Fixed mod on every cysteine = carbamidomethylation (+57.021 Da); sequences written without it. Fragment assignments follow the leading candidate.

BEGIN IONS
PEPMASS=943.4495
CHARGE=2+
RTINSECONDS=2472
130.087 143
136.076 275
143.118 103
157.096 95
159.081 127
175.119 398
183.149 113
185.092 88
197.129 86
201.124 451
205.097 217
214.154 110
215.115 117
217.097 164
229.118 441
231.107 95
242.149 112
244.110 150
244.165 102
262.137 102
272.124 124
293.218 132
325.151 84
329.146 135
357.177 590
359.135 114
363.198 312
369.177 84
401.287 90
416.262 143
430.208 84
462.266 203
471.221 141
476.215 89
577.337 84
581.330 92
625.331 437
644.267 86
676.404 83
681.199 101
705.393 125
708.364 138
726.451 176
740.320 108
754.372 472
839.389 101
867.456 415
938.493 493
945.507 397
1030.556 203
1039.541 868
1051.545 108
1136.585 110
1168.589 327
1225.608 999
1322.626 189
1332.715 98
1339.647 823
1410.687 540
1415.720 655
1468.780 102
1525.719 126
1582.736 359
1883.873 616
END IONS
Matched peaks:
* 175.119 = y1 +R
* 363.198 = y3 +TS
* 462.266 = y4 +V
* 625.331 = y5 +Y
* 754.372 = y6 +E
* 867.456 = y7 +I
* 938.493 = y8 +A
* 1039.541 = y9 +T
* 1168.589 = y10 +E
* 1225.608 = y11 +G
* 1339.647 = y12 +N
* 1410.687 = y13 +A
* 1525.719 = y14 +D
* 1582.736 = y15 +G
* 205.097 = b2 +FG
* 476.215 = b5 +VGD
* 1322.626 = y12-NH3
* 644.267 = b7-NH3
* 157.096 = internal GV
* 201.124 = internal VT
* 272.124 = internal VGD
* 329.146 = internal GVGD
* 136.076 = Imm-Y
Candidates, best first: {"FGVGDANGETAIEYVTSR": 0.99}
Mods: none
Theoretical neutral mass: 1884.8854 Da
Mass error: -0.5 ppm
Matched intensity: 55%
Bonds covered: 15 of 17
Source protein: Uncharacterized protein (LOC112285301, A0A2K1K6J9)
Position in protein: 533-550
Precursor neutral mass: 1884.884 Da

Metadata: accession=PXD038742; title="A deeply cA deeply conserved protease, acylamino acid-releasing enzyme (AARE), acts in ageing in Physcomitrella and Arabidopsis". The sample: organism: Physcomitrella patens. Cleaved with trypsin. The spectra were recorded on Q Exactive.